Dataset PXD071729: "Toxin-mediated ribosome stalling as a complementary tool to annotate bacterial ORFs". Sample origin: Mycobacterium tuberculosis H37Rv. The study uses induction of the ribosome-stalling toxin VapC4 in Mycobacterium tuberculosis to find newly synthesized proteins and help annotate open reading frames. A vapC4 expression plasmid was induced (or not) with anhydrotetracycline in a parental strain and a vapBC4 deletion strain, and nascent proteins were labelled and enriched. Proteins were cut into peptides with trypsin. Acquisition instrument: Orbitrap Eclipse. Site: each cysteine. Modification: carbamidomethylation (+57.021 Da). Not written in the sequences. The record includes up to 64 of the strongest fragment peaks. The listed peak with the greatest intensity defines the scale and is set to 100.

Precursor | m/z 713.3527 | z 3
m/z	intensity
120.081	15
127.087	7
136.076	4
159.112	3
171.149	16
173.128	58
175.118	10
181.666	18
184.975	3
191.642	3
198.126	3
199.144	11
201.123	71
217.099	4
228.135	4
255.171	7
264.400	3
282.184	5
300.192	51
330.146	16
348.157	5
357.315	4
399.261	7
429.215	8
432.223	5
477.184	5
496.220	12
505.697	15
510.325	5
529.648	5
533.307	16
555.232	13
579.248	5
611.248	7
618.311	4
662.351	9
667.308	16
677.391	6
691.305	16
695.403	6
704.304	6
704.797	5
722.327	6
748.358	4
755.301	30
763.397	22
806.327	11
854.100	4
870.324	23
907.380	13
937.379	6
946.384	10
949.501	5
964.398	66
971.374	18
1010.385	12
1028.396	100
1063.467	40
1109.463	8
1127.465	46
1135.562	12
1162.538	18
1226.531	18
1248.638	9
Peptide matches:
* [Acetyl]-AFSVQM[Oxidation]PALGESVTEGTVTR (prob. 90%)
Formula: C91H148N24O33S | Intensity explained: 14% | Bond coverage: 9 of 19 | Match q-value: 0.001 | Protein match: Dihydrolipoyllysine-residue acetyltransferase component of pyruvate dehydrogenase complex (dlaT, P9WIS7) | Position in protein: 2-21 | Neutral mass: 2137.036 Da | Stretches of unproven order: A1-S3, V4-M6, P7-A8, G10-E11, S12-V13, G16-T19
Explained peaks: 763.397 is y7 | 533.307 is y5 | 330.146 is b3-H2O | 120.081 is Imm-F | 1135.562 is y11 | 175.118 is y1 | 662.351 is y6 | 1248.638 is y12 | 429.215 is b4-H2O | 704.304 is b6-H2O | 722.327 is b6 | 949.501 is y9 | 348.157 is b3
Looks chimeric with: TVVVGTDGSDSSM[Oxidation]R, charge 2, m/z 713.83; its peaks: 201.123 is b2 | 300.192 is b3 | 399.261 is b4 | 496.220 is y4 | 611.248 is y5 | 755.301 is y7 | 870.324 is y8 | 971.374 is y9 | 1028.396 is y10 | 1127.465 is y11 | 1226.531 is y12